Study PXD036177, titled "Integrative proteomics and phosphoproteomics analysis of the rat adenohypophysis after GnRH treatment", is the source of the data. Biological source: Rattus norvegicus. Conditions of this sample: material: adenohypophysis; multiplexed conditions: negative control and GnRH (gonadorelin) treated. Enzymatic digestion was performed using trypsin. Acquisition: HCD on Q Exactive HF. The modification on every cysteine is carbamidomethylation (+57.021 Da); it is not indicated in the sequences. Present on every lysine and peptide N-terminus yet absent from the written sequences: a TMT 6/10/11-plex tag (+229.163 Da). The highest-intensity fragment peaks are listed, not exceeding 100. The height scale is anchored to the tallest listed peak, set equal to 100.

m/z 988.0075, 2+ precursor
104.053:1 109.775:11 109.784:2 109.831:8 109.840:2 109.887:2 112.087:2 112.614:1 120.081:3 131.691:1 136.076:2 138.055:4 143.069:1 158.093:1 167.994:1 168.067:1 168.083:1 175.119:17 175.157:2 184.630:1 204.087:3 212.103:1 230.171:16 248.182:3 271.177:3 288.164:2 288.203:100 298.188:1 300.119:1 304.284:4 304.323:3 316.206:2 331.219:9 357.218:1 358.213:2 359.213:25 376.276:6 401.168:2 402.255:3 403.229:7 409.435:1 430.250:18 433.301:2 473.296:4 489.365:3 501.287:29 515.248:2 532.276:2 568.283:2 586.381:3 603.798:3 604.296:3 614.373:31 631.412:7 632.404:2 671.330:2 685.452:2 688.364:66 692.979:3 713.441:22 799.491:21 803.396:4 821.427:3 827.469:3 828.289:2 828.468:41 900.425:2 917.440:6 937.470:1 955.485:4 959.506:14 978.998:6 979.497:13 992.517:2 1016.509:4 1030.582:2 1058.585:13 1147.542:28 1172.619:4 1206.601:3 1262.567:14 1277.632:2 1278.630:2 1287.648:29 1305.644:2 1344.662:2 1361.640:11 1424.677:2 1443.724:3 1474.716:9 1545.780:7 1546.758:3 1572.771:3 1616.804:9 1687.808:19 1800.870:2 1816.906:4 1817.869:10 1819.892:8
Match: EAALVDMVNDGVEDLR
Assignment confidence: 0.99
Modifications: only the fixed ones; Precursor error: +3.7 ppm; Cleavages seen: 15 of 15; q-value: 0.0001; Measured neutral mass: 1974.000 Da; Order not fixed by the main ion series: none
Marked peaks: 104.053 Imm-M, 112.087 Imm-R-NH3, 158.093 y1-NH3, 175.119 y1, 230.171 cleaved tag, 271.177 y2-NH3, 288.203 y2, 331.219 a1, 359.213 b1, 401.168 internal DGVE, 402.255 a2, 403.229 y3, 430.250 b2, 473.296 a3, 501.287 b3, 515.248 y4-NH3, 532.276 y4, 586.381 a4, 614.373 b4, 671.330 y6-NH3, 688.364 y6, 713.441 b5, 803.396 y7, 828.468 b6, 917.440 y8, 959.506 b7, 978.998 p-H2O++, 979.497 p-NH3++, 1016.509 y9, 1030.582 a8, 1058.585 b8, 1147.542 y10, 1172.619 b9, 1262.567 y11, 1287.648 b10, 1344.662 b11, 1361.640 y12, 1443.724 b12, 1474.716 y13, 1572.771 b13, 1616.804 y15, 1687.808 b14, 1800.870 b15